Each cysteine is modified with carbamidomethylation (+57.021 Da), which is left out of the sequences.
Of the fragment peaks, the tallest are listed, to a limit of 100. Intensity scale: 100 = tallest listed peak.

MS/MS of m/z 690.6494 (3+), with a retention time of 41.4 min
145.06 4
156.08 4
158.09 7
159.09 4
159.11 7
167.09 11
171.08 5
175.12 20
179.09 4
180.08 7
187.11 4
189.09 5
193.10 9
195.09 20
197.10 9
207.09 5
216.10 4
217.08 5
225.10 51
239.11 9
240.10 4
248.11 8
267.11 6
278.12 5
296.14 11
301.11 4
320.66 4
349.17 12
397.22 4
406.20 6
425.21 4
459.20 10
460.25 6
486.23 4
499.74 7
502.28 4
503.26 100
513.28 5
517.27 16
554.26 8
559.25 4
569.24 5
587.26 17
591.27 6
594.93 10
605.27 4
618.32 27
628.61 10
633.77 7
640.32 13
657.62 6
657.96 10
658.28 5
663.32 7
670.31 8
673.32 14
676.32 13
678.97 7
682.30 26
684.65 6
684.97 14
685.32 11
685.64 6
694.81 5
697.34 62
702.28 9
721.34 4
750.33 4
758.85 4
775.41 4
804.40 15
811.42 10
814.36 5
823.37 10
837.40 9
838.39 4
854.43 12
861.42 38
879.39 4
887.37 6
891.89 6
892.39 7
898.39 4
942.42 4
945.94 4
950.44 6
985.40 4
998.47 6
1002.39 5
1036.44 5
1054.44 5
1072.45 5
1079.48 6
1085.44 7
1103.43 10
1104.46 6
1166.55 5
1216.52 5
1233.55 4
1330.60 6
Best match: VSTHEQSESSHGWTGPSTR 99%
Mods: none; Formula: C85H128N28O33; Precursor mass error: +3.1 ppm; Matched intensity: 30%; Backbone bonds with an ion: 14 of 18
Fragment annotation: y8 = 861.42 | y6 = 618.32 | y1 = 175.12 | y5 = 517.27 | y7 = 804.40 | precursor-NH3³⁺ = 684.97 | y15²⁺ = 823.37 | y16³⁺ = 594.93 | y17³⁺ = 628.61 | y18³⁺ iso1 = 657.96 | b5 = 554.26 | y9²⁺ = 499.74 | b12²⁺ = 633.77 | y1-NH3 = 158.09 | y16²⁺ iso1 = 892.39 | a2 = 159.11 | y18³⁺ = 657.62 | precursor-H2O³⁺ = 684.65 | y4 = 460.25 | y9 = 998.47 | y16²⁺ = 891.89 | b10 = 1072.45 | b10-H2O = 1054.44 | y13²⁺ = 694.81 | y15-H2O²⁺ = 814.36 | immonium W = 159.09 | a4 = 397.22 | y14²⁺ = 758.85 | y14-NH3²⁺ = 750.33 | b2 = 187.11 | b8 = 898.39 | y17²⁺ = 942.42 | b4 = 425.21

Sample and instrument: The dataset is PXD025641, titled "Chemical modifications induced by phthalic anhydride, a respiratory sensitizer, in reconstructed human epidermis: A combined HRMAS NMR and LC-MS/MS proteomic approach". The origin of the sample is Homo sapiens. For digestion, trypsin was used. The mass spectrometer was Q Exactive HF.